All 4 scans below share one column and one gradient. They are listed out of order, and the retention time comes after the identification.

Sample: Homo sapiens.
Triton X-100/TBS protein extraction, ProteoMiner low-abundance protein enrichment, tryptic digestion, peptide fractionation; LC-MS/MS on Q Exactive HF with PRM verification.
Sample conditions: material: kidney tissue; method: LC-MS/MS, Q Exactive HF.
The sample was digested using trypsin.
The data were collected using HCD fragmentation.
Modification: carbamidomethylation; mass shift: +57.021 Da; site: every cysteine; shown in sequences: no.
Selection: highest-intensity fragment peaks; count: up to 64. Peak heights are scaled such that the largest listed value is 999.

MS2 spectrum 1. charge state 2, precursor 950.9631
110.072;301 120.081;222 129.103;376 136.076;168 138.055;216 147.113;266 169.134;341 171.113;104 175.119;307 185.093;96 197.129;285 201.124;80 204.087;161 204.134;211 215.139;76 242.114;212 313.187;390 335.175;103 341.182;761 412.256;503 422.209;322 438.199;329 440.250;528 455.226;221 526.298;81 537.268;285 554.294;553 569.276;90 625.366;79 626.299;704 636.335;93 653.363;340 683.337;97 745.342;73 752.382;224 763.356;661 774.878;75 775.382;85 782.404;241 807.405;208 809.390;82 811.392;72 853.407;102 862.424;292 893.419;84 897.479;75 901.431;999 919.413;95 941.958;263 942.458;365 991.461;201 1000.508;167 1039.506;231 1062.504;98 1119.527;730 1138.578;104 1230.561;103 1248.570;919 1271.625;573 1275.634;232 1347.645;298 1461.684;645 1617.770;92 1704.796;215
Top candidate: VPSGVNVEGAEVHGFSMGK - 99%
Identified fragments: 110.072 (H immonium); 120.081 (F immonium); 129.103 (y1-H2O); 147.113 (y1); 169.134 (a2); 185.093 (internal-PS); 197.129 (b2); 204.134 (y2); 242.114 (internal-PSG); 313.187 (a4); 335.175 (y3); 341.182 (b4); 412.256 (a5); 422.209 (y4); 440.250 (b5); 455.226 (internal-PSGVN); 526.298 (a6); 537.268 (b6-NH3); 554.294 (b6); 569.276 (y5); 625.366 (a7); 626.299 (y6); 636.335 (b7-NH3); 653.363 (b7); 745.342 (y7-H2O); 763.356 (y7); 774.878 (b16-H2O++); 775.382 (b16-H2O++ iso1); 782.404 (b8); 809.390 (y16++); 862.424 (y8); 901.431 (y18++); 941.958 (precursor-H2O++); 942.458 (precursor-NH3++); 991.461 (y9); 1039.506 (b11); 1062.504 (y10); 1119.527 (y11); 1138.578 (b12); 1230.561 (y12-H2O); 1248.570 (y12); 1275.634 (b13); 1347.645 (y13); 1461.684 (y14); 1617.770 (y16); 1704.796 (y17)
tR = 53.5 min

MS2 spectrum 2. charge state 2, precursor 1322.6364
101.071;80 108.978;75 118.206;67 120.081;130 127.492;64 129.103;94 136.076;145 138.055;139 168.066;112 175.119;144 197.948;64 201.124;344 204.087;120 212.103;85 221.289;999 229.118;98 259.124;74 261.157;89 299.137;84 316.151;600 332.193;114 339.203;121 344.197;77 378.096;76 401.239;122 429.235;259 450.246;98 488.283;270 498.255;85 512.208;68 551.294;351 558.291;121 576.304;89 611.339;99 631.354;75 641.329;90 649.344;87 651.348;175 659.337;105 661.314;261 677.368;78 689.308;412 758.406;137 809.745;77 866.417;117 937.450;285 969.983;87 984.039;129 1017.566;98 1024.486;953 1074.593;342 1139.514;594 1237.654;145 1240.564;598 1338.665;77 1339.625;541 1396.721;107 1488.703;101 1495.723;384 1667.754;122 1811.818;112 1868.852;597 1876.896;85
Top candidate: SLDIFTVGGSGDGVVTN[+0.9840]SAWETFQR - 99%
Identified fragments: 101.071 (Q immonium); 120.081 (F immonium); 175.119 (y1); 201.124 (b2); 229.118 (internal-LD); 316.151 (b3); 401.239 (a4); 429.235 (b4); 450.246 (y3); 551.294 (y4); 558.291 (b5-H2O); 576.304 (b5); 659.337 (b6-H2O); 758.406 (b7-H2O); 866.417 (y6); 937.450 (y7); 1024.486 (y8); 1139.514 (y9); 1240.564 (y10); 1339.625 (y11); 1495.723 (y13); 1667.754 (y15); 1811.818 (y17); 1868.852 (y18)
tR = 95.8 min

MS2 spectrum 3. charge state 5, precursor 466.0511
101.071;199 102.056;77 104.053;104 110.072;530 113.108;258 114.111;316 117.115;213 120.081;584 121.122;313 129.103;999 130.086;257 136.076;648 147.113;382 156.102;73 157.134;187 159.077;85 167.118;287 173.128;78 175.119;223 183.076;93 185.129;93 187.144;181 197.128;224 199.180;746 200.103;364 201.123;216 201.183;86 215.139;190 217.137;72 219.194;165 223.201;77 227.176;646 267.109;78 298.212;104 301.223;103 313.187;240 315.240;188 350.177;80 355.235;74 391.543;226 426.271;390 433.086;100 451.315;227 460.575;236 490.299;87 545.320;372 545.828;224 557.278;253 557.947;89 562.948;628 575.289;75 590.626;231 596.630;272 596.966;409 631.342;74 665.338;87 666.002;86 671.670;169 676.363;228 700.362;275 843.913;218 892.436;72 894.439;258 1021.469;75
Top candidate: ILAQITGTEHLKESEADNTKK - 99%
Identified fragments: 101.071 (Q immonium); 102.056 (E immonium); 110.072 (H immonium); 129.103 (y1-H2O); 130.086 (y1-NH3); 147.113 (y1); 199.180 (a2); 227.176 (b2); 298.212 (b3); 313.187 (internal-LAQ); 426.271 (b4); 490.299 (y4); 562.948 (y15+++); 575.289 (y10++); 596.630 (y16+++); 596.966 (y16+++ iso1); 676.363 (y6); 700.362 (y12++); 843.913 (y15++); 892.436 (y8); 894.439 (y16++); 1021.469 (y9)
tR = 37.7 min

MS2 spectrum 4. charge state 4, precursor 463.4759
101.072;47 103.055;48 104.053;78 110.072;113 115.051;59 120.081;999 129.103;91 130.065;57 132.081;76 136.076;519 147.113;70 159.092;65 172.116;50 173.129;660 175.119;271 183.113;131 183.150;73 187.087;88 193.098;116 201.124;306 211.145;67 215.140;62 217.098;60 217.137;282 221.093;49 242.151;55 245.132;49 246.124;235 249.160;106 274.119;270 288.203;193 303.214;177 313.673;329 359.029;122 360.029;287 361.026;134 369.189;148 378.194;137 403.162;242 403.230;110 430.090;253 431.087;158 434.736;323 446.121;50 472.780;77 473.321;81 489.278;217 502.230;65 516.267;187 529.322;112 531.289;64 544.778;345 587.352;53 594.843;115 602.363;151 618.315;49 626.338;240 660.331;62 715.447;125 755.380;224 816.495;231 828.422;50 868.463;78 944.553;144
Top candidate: SWEVNFGYIEHGEKR - 99%
Identified fragments: 110.072 (H immonium); 120.081 (F immonium); 136.076 (Y immonium); 159.092 (W immonium); 175.119 (y1); 193.098 (internal-GY-CO); 221.093 (internal-GY); 246.124 (a2); 274.119 (b2); 303.214 (y2); 313.673 (y5++); 369.189 (y6-H2O++); 378.194 (y6++); 403.162 (b3); 434.736 (y7++); 489.278 (y4); 502.230 (b4); 516.267 (y8++); 544.778 (y9++); 618.315 (y10++); 626.338 (y5); 755.380 (y6); 868.463 (y7)
tR = 63.8 min